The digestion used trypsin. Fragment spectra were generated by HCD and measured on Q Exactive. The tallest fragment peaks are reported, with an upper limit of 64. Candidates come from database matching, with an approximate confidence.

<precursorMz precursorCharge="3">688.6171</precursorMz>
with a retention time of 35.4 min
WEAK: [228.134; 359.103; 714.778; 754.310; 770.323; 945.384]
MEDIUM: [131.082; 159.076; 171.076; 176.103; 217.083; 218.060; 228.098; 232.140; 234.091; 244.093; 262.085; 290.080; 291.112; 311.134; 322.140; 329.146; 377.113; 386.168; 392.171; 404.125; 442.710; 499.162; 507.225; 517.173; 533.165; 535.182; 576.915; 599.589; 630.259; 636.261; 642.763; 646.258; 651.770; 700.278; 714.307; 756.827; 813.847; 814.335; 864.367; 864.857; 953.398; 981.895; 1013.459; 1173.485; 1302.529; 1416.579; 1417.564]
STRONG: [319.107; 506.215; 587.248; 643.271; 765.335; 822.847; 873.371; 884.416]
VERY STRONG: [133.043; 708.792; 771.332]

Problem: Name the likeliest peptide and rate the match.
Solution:
1. TGC[Carbamidomethyl]TDINEC[Carbamidomethyl]EIGAHNC[Carbamidomethyl]GR (confidence 99%)

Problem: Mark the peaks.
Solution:
- 771.332: y7
- 708.792: y12++
- 133.043: immonium C(cam)
- 873.371: y15++
- 822.847: y14++
- 643.271: y5
- 765.335: y13++
- 884.416: y8
- 319.107: b3
- 506.215: y4
- 587.248: y10++
- 1173.485: y10
- 1013.459: y9
- 159.076: b2
- 651.770: y11++
- 714.307: y6
- 377.113: internal C[Carbamidomethyl]TD
- 442.710: y8++
- 386.168: y7++
- 392.171: y3
- 814.335: y14-NH3++
- 1416.579: y12
- 535.182: b5
- 864.857: y15-NH3++
- 131.082: a2
- 700.278: y12-NH3++
- 642.763: y11-H2O++
- 630.259: b6-H2O
- 1302.529: y11
- 981.895: y17++
- 291.112: a3
- 232.140: y2
- 262.085: internal C[Carbamidomethyl]T
- 533.165: internal NEC[Carbamidomethyl]E
- 290.080: internal EC[Carbamidomethyl]
- 244.093: internal NE
- 864.367: y15-H2O++
- 322.140: y5++
- 517.173: b5-H2O
- 218.060: internal GC[Carbamidomethyl]
- 404.125: internal NEC[Carbamidomethyl]
- 813.847: y14-H2O++
- 756.827: y13-NH3++
- 234.091: internal C[Carbamidomethyl]T-CO
- 217.083: internal TD
- 359.103: internal C[Carbamidomethyl]TD-H2O
- 754.310: y7-NH3
- 228.134: internal IN

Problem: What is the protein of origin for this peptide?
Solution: Fibrillin-1 (Fbn1, Q61554), residues 1320 to 1337.